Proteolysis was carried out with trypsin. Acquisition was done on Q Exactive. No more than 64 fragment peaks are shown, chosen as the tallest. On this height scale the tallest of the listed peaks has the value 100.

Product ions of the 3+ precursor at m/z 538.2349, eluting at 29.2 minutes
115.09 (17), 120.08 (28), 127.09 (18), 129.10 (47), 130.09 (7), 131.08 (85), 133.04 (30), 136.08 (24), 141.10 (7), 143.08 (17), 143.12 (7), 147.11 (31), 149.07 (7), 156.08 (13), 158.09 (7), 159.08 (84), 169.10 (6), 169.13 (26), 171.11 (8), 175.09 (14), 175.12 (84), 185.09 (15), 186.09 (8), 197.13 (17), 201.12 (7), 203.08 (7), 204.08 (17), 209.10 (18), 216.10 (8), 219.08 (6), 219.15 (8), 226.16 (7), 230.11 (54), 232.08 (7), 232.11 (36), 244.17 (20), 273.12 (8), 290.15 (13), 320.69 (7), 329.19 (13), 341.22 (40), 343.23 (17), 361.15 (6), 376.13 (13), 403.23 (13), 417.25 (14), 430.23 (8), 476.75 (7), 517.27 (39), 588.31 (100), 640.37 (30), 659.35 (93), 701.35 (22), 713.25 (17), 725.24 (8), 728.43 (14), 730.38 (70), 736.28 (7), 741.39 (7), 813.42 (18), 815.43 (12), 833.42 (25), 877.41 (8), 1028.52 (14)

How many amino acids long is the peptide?
Residue count: 15.

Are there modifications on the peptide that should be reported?
Yes, report carbamidomethylation on C5 and oxidation on M8.

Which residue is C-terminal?
R (arginine).

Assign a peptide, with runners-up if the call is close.
SAAMC(cam)SQM(ox)AAANLDR, very strong, 99%

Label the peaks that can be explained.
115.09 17 AA-CO internal
120.08 28 none
127.09 18 none
129.10 47 none
130.09 7 none
131.08 85 a2
133.04 30 Imm-C(cam)
136.08 24 none
141.10 7 none
143.08 17 AA internal
143.12 7 none
147.11 31 none
149.07 7 none
156.08 13 none
158.09 7 y1-NH3
159.08 84 b2
169.10 6 none
169.13 26 none
171.11 8 none
175.09 14 AM-CO internal
175.12 84 y1
185.09 15 none
186.09 8 AN internal
197.13 17 none
201.12 7 none
203.08 7 AM internal
204.08 17 none
209.10 18 none
216.10 8 SQ internal
219.08 6 M(ox)A internal
219.15 8 none
226.16 7 none
230.11 54 b3
232.08 7 none
232.11 36 none
244.17 20 none
273.12 8 y2-NH3
290.15 13 y2
320.69 7 none
329.19 13 none
341.22 40 none
343.23 17 none
361.15 6 b4
376.13 13 C(cam)SQ internal
403.23 13 y3
417.25 14 none
430.23 8 none
476.75 7 none
517.27 39 y4
588.31 100 y5
640.37 30 none
659.35 93 y6
701.35 22 none
713.25 17 none
725.24 8 none
728.43 14 none
730.38 70 y7
736.28 7 b7
741.39 7 none
813.42 18 y8-CH4SO
815.43 12 none
833.42 25 none
877.41 8 y8
1028.52 14 y10-CH4SO

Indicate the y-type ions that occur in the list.
y1, y2, y3, y4, y5, y6, y7 and y8.

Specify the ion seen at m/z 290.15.
The ion y2 gives the peak at m/z 290.15; it corresponds to the last 2 residues (DR), charge 1+.

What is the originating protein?
Uncharacterized protein (PANT1444_LOCUS19374, A0A7S0NE89), residues 73 to 87.